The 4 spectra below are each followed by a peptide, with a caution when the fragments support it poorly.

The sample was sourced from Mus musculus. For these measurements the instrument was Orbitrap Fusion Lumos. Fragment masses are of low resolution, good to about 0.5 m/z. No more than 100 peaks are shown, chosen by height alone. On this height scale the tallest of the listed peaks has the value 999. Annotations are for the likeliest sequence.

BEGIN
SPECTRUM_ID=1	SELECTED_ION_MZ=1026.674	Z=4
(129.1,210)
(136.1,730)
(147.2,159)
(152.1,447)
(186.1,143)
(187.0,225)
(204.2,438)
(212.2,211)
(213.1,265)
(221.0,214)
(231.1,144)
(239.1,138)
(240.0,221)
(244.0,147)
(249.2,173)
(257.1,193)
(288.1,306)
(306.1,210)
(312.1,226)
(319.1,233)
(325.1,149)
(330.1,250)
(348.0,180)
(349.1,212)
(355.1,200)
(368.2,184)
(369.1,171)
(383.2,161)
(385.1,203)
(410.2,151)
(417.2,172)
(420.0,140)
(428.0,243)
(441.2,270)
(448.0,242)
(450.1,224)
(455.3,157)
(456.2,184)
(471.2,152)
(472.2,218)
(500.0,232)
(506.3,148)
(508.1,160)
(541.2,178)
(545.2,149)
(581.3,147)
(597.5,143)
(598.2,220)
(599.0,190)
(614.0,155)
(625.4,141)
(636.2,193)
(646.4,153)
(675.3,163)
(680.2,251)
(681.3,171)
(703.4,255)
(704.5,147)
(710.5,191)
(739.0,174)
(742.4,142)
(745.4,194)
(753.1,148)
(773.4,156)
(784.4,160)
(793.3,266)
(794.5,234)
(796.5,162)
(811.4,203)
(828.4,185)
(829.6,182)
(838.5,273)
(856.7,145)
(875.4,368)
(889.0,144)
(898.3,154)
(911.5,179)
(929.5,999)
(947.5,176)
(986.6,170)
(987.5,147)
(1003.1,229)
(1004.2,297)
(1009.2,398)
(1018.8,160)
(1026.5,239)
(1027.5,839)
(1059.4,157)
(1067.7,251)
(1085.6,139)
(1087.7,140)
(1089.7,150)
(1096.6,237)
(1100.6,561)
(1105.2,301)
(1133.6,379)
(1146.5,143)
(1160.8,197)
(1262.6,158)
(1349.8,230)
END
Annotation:
| m/z | ion |
|---|---|
| 147.2 | y1+ |
| 204.2 | y2+ |
| 319.1 | y3+ |
| 448.0 | y4+ |
| 703.4 | y6+ |
| 875.4 | y8+ |
| 1133.6 | y10+ |
| 1262.6 | y11+ |
| 1349.8 | y12+ |
| 249.2 | b2+ |
| 306.1 | b3+ |
| 597.5 | b5+ |
| 811.4 | b7+ |
| 129.1 | y1-H2O+ |
| 231.1 | b2-H2O+ |
| 288.1 | b3-H2O+ |
| 1067.7 | b9+ or y21-H3PO4++ |
| 136.1 | immonium Y |
| 704.5 | y6+ isotope |
Peptide call: FTGYQTIQQQSSSETEGEGGNTADAS(+79.97)SEEEGDRVEDGK (prob. 65%); alternatively FTGYQTIQQQSSS(+79.97)ETEGEGGNTADASSEEEGDRVEDGK (prob. 10%); alternatively FTGYQTIQQQSS(+79.97)SETEGEGGNTADASSEEEGDRVEDGK (prob. 10%)
The fragments leave the site open.

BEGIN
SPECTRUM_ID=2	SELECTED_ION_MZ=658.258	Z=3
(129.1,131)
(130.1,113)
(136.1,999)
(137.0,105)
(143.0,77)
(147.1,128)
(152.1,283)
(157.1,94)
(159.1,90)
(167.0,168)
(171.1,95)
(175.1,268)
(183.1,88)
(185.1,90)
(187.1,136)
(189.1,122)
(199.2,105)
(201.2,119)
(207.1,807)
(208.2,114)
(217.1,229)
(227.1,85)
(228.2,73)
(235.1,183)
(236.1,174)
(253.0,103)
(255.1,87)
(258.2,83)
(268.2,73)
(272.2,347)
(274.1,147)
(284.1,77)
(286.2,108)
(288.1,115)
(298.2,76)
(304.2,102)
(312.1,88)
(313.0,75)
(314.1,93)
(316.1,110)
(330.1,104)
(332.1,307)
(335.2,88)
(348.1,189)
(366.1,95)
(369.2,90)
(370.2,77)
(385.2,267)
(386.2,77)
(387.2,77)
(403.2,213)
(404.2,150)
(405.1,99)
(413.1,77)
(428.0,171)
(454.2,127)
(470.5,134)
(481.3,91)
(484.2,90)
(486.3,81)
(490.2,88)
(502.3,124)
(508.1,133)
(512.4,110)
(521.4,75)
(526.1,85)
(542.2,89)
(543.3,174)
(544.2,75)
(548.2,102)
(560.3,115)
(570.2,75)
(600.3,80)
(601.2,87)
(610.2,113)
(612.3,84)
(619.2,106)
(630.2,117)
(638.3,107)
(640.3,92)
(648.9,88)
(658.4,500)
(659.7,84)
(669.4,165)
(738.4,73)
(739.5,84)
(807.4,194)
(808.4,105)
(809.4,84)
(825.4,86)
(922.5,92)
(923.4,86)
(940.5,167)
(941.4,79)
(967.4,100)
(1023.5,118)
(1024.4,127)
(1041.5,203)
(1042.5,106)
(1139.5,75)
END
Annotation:
| m/z | ion |
|---|---|
| 175.1 | y1+ |
| 272.2 | y2+ |
| 385.2 | y3+ |
| 486.3 | y4+ |
| 543.3 | y5+ |
| 235.1 | b2+ |
| 157.1 | y1-H2O+ |
| 255.1 | y2-NH3+ |
| 612.3 | y6-H3PO4+ |
| 669.4 | y7-H3PO4+ |
| 1139.5 | y11-H3PO4+ |
| 570.2 | y11-H3PO4++ |
| 207.1 | a2+ |
| 619.2 | y11++ or b6-H2O+ |
| 386.2 | y3+ isotope |
| 544.2 | y5+ isotope |
Peptide call: SFSEDAVTDS(+79.97)SGS(+79.97)GTLPR (prob. 30%); alternatively SFSEDAVTDSS(+79.97)GS(+79.97)GTLPR (prob. 25%); alternatively SFSEDAVT(+79.97)DSSGS(+79.97)GTLPR (prob. 15%); alternatively SFSEDAVTDS(+79.97)S(+79.97)GSGTLPR (prob. 5%)
The fragments leave the site open.

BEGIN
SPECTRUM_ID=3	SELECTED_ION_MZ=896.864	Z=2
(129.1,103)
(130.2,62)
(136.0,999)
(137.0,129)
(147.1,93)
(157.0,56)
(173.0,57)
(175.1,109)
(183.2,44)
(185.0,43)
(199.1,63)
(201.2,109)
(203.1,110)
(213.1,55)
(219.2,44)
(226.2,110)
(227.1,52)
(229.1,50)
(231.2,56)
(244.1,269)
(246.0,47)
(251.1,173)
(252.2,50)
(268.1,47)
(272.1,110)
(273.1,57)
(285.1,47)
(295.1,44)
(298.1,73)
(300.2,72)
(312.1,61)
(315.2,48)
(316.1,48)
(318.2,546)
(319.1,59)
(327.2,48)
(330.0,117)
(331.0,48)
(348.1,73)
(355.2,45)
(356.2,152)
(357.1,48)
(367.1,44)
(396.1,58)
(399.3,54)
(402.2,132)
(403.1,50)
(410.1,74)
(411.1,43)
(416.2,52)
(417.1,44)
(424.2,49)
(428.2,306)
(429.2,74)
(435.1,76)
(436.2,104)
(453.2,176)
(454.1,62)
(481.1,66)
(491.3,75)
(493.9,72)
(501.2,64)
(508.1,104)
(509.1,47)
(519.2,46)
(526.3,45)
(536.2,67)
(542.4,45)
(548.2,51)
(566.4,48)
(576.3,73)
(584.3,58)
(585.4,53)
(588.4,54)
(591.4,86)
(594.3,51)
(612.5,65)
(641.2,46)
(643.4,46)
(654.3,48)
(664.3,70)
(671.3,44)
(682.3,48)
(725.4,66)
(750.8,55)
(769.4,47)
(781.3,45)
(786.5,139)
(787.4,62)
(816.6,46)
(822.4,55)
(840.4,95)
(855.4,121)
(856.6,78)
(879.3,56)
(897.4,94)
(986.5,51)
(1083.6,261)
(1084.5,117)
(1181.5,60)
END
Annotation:
| m/z | ion |
|---|---|
| 147.1 | y1+ |
| 244.1 | y2+ |
| 315.2 | y3+ |
| 402.2 | y4+ |
| 588.4 | y6+ |
| 786.5 | y8+ |
| 1084.5 | y10+ |
| 1181.5 | y11+ |
| 591.4 | y11++ |
| 203.1 | b2+ |
| 318.2 | b3+ |
| 481.1 | b4+ |
| 840.4 | b7+ |
| 129.1 | y1-H2O+ |
| 226.2 | y2-H2O+ |
| 769.4 | y8-NH3+ |
| 855.4 | y9-H3PO4+ |
| 428.2 | y9-H3PO4++ |
| 986.5 | y10-H3PO4+ |
| 1083.6 | y11-H3PO4+ |
| 185.0 | b2-H2O+ |
| 300.2 | b3-H2O+ |
| 594.3 | b5-H2O+ |
| 175.1 | a2+ |
| 453.2 | a4+ |
| 584.3 | a5+ |
| 136.0 | immonium Y |
| 403.1 | y4+ isotope |
| 787.4 | y8+ isotope |
| 856.6 | y9-H3PO4+ isotope |
Peptide call: SDDYMPMS(+79.97)PTSVSAPK (prob. 98%)
Theoretical neutral mass: 1791.7097 Da
Explained intensity: 50%
Backbone bonds with an ion: 12 of 15

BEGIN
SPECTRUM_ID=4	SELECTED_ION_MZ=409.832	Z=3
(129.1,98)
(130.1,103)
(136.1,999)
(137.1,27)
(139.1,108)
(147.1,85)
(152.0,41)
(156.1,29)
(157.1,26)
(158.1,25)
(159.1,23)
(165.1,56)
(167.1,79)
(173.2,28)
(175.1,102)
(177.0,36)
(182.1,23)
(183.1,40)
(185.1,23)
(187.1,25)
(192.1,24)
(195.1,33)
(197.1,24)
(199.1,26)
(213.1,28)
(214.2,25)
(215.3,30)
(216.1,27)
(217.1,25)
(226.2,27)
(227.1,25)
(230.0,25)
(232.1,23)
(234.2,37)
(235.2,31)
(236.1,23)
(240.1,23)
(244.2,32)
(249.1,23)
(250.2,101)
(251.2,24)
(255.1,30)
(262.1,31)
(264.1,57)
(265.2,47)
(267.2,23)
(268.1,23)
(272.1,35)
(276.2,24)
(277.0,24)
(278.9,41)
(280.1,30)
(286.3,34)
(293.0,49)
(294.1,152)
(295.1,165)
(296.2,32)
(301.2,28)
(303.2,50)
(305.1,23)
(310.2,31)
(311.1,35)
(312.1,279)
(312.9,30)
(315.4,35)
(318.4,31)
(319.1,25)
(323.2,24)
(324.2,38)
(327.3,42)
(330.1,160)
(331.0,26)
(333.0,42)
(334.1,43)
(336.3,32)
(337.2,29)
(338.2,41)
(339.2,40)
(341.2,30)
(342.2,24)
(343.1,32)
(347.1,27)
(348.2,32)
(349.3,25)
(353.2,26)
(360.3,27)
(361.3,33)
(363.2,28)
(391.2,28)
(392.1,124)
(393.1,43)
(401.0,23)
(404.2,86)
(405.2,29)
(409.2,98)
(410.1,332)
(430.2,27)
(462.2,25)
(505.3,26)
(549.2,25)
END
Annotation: -
Peptide call: no reliable match